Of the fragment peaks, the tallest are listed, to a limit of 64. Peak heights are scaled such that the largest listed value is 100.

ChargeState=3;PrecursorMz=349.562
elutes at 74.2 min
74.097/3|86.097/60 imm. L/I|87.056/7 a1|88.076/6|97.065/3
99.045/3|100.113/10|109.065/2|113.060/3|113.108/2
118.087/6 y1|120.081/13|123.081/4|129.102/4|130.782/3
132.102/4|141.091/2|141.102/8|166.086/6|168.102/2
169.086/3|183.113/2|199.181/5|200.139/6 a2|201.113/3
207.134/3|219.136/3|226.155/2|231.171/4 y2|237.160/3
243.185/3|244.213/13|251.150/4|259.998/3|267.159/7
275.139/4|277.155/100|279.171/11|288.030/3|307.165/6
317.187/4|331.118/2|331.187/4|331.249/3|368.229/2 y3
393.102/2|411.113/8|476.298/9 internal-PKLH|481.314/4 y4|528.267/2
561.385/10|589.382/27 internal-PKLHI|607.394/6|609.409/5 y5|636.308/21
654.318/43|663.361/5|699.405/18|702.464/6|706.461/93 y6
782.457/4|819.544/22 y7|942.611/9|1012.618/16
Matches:
1. NLLPKLHIV (firm, 99%)
Calculated mass: 1045.6648 Da | Share of listed intensity explained: 37% | Residues the ladder does not order: N1-L2

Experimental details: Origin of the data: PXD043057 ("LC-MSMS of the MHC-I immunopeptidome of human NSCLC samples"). Biological source: Homo sapiens. The sample: material: lung tumor tissue; clinical group: non-small cell lung carcinoma; extract: MHC class I immunoprecipitation (W6/32), eluted peptides. The peptides under study were measured in the absence of a protease digestion step. Instrument of acquisition: orbitrap.